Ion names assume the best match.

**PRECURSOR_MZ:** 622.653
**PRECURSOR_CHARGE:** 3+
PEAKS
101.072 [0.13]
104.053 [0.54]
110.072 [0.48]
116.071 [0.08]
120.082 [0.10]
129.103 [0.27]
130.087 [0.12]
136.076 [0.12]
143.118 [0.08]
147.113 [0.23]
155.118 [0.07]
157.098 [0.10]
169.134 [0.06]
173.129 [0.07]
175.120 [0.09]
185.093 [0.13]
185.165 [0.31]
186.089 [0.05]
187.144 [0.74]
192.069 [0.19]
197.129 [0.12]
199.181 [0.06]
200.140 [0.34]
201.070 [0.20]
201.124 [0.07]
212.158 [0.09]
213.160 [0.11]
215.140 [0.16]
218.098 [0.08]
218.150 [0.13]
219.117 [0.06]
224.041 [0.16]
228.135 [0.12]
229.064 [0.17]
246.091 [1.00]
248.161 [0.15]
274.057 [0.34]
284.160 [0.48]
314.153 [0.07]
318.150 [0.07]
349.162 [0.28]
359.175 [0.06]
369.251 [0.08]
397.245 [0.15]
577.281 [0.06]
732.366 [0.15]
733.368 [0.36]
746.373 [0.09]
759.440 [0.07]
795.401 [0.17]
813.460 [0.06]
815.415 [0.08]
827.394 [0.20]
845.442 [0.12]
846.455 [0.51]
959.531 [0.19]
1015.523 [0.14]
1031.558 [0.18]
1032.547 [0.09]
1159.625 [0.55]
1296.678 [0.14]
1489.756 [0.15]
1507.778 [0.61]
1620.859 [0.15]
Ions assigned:
y1 +K: 147.11
y2 +T: 248.16
y10: 1159.63
y11 +H: 1296.68
y13 +PN: 1507.78
y14 +I: 1620.86
b2 +MN: 246.09
b3 +I: 359.18
y1-H2O: 129.10
y1-NH3: 130.09
y2-NH3++: 116.07
y13-H2O: 1489.76
b2-NH3: 229.06
a2: 218.10
int. PNH: 349.16
imm. Q: 101.07
imm. M: 104.05
imm. H: 110.07
Peptide candidates:
1. MNIPNHPETETLQLTK (prob. 90%)
Elemental formula: C80H132N22O27S; Theoretical neutral mass: 1864.9353 Da; Bond coverage: 6 of 15

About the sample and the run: The sample is from Bacillus subtilis subsp. subtilis str. 168. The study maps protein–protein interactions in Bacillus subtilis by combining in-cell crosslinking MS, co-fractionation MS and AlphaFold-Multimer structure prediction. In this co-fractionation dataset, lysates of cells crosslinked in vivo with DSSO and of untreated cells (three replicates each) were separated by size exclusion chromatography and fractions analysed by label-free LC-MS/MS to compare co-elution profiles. The sample: strain: 168. Proteolysis was carried out with trypsin. Spectrometer: Q Exactive.